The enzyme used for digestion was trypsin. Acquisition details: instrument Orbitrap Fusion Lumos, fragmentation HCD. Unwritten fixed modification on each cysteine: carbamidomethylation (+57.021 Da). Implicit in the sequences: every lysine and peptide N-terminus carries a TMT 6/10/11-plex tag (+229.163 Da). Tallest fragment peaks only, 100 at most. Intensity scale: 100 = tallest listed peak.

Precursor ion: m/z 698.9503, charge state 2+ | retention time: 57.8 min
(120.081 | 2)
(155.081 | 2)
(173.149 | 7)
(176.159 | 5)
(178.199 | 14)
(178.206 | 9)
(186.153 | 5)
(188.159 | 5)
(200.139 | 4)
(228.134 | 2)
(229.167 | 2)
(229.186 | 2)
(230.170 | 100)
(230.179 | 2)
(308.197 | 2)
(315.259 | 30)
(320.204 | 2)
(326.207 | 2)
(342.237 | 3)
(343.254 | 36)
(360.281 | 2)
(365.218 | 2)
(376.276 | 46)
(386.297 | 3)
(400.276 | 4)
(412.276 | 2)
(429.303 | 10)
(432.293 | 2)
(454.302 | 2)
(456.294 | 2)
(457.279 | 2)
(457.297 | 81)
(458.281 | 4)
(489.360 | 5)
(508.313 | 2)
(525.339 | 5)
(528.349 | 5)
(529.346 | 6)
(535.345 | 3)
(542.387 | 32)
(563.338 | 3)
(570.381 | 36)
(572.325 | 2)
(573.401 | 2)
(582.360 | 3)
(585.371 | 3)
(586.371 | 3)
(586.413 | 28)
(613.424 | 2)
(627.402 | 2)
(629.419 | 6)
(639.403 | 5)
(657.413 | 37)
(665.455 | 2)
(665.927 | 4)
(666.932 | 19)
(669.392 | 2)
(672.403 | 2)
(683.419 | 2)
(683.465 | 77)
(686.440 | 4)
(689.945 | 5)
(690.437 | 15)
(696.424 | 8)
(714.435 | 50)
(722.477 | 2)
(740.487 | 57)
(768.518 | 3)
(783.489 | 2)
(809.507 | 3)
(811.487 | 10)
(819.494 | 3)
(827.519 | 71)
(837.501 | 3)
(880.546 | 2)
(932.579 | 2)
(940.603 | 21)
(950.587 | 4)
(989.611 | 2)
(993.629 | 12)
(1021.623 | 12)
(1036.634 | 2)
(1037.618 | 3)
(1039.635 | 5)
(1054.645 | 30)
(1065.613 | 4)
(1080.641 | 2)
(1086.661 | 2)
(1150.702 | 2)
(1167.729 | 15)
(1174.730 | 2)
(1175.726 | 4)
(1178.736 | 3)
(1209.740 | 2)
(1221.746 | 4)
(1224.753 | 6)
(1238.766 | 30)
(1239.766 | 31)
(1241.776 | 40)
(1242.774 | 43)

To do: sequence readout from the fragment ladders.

The precursor at m/z 698.9503 with charge 2+ has a neutral mass of 1395.886 Da.

For the y series, read from the C-terminus and start from water plus a proton (19.018):
y1 376.276: +357.258 = K(+229.16)
y2 489.360: +113.084 = L/I
y3 586.413: +97.053 = P
y4 683.465: +97.052 = P
y5 740.487: +57.022 = G
y6 827.519: +87.032 = S
y7 940.603: +113.084 = L/I
y8 1054.645: +114.042 = N
Beyond the last y ion, up to the whole peptide (MH+): 342.25 = L/I with the terminal +229.16

b series, reading in from the N-terminus, initial value a proton (1.007):
b1 343.254: +342.247 = L/I with the terminal +229.16
b2 457.297: +114.043 = N
b3 570.381: +113.084 = L/I
b4 657.413: +87.032 = S
b5 714.435: +57.022 = G
b6 811.487: +97.052 = P
b8 1021.623: +210.136 = maybe L/I + P; order not shown
The gap from the last b ion to the whole peptide (MH+, less water) is 357.26, which corresponds to K(+229.16)

The match is the peptide LNISGPPLK. Its calculated mass is 1395.886 Da. Caveat: nothing in these steps tells L from I.

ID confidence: very strong, 99%
Ion assignments: 155.081 (internal GP) | 200.139 (internal NI-CO) | 228.134 (internal NI) | 230.170 (intact tag) | 308.197 (internal PPL) | 315.259 (a1) | 342.237 (y4(2+)) | 343.254 (b1) | 365.218 (internal GPPL) | 376.276 (y1) | 429.303 (a2) | 457.297 (b2) | 489.360 (y2) | 542.387 (a3) | 570.381 (b3) | 586.413 (y3) | 629.419 (a4) | 639.403 (b4-H2O) | 657.413 (b4) | 665.455 (y4-H2O) | 683.465 (y4) | 686.440 (a5) | 689.945 (precursor-H2O(2+)) | 690.437 (precursor-NH3(2+)) | 696.424 (b5-H2O) | 714.435 (b5) | 740.487 (y5) | 783.489 (a6) | 809.507 (y6-H2O) | 811.487 (b6) | 827.519 (y6) | 940.603 (y7) | 993.629 (a8) | 1021.623 (b8) | 1036.634 (y8-H2O) | 1037.618 (y8-NH3) | 1054.645 (y8)